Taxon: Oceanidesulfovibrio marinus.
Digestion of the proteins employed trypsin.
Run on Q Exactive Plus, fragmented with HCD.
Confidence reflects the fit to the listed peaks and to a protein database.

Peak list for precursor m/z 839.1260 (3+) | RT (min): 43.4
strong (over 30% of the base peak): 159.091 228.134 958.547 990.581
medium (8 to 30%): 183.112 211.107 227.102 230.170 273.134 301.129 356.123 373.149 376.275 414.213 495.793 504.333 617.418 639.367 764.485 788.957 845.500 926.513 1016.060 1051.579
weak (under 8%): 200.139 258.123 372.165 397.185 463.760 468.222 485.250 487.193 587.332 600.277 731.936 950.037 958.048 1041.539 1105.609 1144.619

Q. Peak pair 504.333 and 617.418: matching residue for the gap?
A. That is a gap of 113.085, so it matches leucine or isoleucine (L/I) (residue mass 113.084).

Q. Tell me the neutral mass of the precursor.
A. 2514.356 Da, where the mass equals 3 times (m/z − 1.00728).

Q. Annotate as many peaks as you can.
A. 376.275 -> y1, 504.333 -> y2, 617.418 -> y3, 764.485 -> y4, 990.581 -> y6, 495.793 -> y6++, 1105.609 -> y7, 731.936 -> y8++, 788.957 -> y9++, 845.500 -> y10++, 958.547 -> y12++, 1016.060 -> y13++, 1051.579 -> y14++, 1144.619 -> y15++, 228.134 -> b2, 414.213 -> b3, 485.250 -> b4, 600.277 -> b5, 950.037 -> y12-NH3++, 211.107 -> b2-NH3, 397.185 -> b3-NH3, 468.222 -> b4-NH3, 200.139 -> a2, 227.102 -> internal PE, 258.123 -> internal WA, 273.134 -> internal NW-CO, 301.129 -> internal NW, 372.165 -> internal NWA, 373.149 -> internal WAD, 487.193 -> internal NWAD, 587.332 -> internal NK[TMT6plex]D, 926.513 -> internal PEINK[TMT6plex]D, 159.091 -> immonium W, 230.170 -> tag ion

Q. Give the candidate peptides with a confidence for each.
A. INWADPEINK[TMT6plex]DPEFLQK[TMT6plex]
ID confidence: 99%

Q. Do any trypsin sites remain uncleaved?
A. 1 (after K10).

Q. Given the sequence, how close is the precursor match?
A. Error in ppm: +1.5 (calculated m/z 839.1247).

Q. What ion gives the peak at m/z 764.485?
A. Peak at m/z 764.485, assigned y4: the last 4 residues (FLQK), charge 1+.